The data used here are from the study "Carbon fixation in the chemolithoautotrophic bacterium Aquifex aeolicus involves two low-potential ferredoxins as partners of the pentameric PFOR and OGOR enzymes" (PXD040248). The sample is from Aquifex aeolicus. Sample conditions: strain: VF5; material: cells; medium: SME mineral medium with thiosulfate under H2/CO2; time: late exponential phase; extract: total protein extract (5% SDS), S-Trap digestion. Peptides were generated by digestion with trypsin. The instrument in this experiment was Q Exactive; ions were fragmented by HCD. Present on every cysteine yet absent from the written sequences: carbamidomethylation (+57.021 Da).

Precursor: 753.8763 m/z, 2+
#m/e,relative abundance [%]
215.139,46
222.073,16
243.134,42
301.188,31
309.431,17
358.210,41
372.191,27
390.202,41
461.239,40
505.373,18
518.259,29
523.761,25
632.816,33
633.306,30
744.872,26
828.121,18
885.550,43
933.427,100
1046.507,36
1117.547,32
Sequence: EIFAIGDKDGENAK
Match confidence: very likely
Modifications: none
Theoretical neutral mass: 1505.7362 Da
Mass error: +1.2 ppm
Bonds covered: 6 of 13
Protein: DNA-directed RNA polymerase subunit beta (rpoB, O67762)
Residues: 1251-1264
Observed mass: 1505.738 Da
Marked peaks: 518.26 (y5+); 933.43 (y9+); 1117.55 (y11+); 632.82 (y12++); 243.13 (b2+); 390.20 (b3+); 461.24 (b4+); 1046.51 (b10+); 523.76 (b10++); 372.19 (b3-H2O+); 215.14 (a2+); 744.87 (precursor-H2O++)